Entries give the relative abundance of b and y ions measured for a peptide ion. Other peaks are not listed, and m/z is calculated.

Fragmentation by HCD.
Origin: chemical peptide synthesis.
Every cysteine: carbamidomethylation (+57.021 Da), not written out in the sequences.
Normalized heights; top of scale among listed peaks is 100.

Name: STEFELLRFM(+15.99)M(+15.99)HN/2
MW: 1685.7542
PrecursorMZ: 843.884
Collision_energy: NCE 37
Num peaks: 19
133.0608 12 y1
189.0870 73 b2
270.1197 100 y2
318.1296 80 b3
417.1551 15 y3
465.1980 20 b4
488.7585 7 b8^2+
564.1905 5 y4
594.2406 22 b5
685.3232 3 y10^2+
707.3246 19 b6
820.4087 5 b7
867.3600 5 y6
976.5098 42 b8
1093.5281 8 y8
1123.5782 22 b9
1222.5707 5 y9
1270.6136 14 b10
1417.6490 5 b11

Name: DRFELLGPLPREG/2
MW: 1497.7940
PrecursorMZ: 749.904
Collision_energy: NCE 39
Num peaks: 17
272.1353 53 b2
361.1830 9 y3
419.2037 6 b3
458.2358 66 y4
548.2463 38 b4
571.3198 4 y5
661.3304 26 b5
668.3726 36 y6
692.3908 17 y12^2+
725.3940 100 y7
774.4145 13 b6
831.4359 64 b7
838.4781 43 y8
951.5622 32 y9
1041.5728 17 b9
1080.6047 15 y10
1227.6732 11 y11

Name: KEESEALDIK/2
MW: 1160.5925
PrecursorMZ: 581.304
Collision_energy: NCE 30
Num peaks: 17
147.1128 57 y1
258.1448 8 b2
260.1969 67 y2
375.2238 22 y3
387.1874 11 b3
451.7087 3 b8^2+
488.3079 8 y4
559.3450 7 y5
603.2620 7 b5
674.2991 14 b6
688.3876 7 y6
775.4196 20 y7
787.3832 16 b7
902.4102 100 b8
904.4622 48 y8
1015.4942 31 b9
1033.5048 58 y9

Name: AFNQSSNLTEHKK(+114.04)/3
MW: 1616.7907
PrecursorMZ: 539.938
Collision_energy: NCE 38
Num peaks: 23
219.1128 62 b2
261.1557 46 y1
263.6584 3 y3^2+
328.1797 3 y4^2+
333.1557 11 b3
378.7036 11 y5^2+
389.2507 97 y2
435.2456 12 y6^2+
461.2143 3 b4
492.2671 12 y7^2+
526.3096 91 y3
535.7831 23 y8^2+
579.2991 38 y9^2+
615.2809 2 b11^2+
643.3284 10 y10^2+
655.3522 41 y4
700.3499 15 y11^2+
756.3999 100 y5
862.4053 2 b8
869.4839 31 y6
983.5269 22 y7
1070.5588 27 y8
1157.5909 32 y9

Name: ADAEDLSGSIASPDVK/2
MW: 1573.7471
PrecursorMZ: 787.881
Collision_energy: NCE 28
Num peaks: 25
147.1128 7 y1
187.0713 15 b2
246.1812 19 y2
258.1085 24 b3
361.2082 3 y3
387.1510 12 b4
458.2609 64 y4
502.1780 25 b5
545.2930 36 y5
615.2620 17 b6
616.3301 36 y6
702.2941 9 b7
729.4141 16 y7
759.3156 2 b8
816.4462 14 y8
846.3476 4 b9
873.4677 63 y9
959.4316 2 b10
960.4996 100 y10
1030.4688 3 b11
1073.5837 23 y11
1117.5007 2 b12
1188.6107 28 y12
1317.6532 6 y13
1388.6903 2 y14

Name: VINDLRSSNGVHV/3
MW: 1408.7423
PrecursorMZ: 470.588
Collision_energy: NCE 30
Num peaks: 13
118.0863 2 y1
213.1598 16 b2
255.1452 42 y2
354.2136 2 y3
411.2350 2 y4
428.2252 2 y8^2+
484.7672 32 y9^2+
542.2807 7 y10^2+
599.3022 100 y11^2+
646.8389 3 b12^2+
655.8442 40 y12^2+
699.3420 2 y7
1056.5432 11 b10

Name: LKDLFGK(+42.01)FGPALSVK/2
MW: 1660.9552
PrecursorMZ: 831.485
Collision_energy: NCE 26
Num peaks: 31
147.1128 16 y1
242.1863 28 b2
246.1812 14 y2
333.2133 36 y3
357.2133 29 b3
446.2973 13 y4
470.2973 21 b4
596.8398 2 y11^2+
608.8398 2 b11^2+
614.3872 23 y6
617.3657 29 b5
653.3819 3 y12^2+
665.3819 3 b12^2+
671.4086 56 y7
674.3872 3 b6
758.4321 3 b14^2+
774.9429 39 y14^2+
818.4771 64 y8
844.4927 37 b7
988.5826 23 y9
991.5612 33 b8
1045.6040 100 y10
1048.5826 13 b9
1145.6354 2 b10
1192.6725 81 y11
1216.6725 9 b11
1305.7566 22 y12
1329.7566 22 b12
1416.7886 9 b13
1420.7834 66 y13
1515.8569 8 b14

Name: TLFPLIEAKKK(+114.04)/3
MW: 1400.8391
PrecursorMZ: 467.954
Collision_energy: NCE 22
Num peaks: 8
215.1390 16 b2
362.2074 2 b3
472.3004 1 y7^2+
520.8268 33 y8^2+
594.3610 100 y9^2+
650.9030 4 y10^2+
717.4254 2 y5
830.5094 1 y6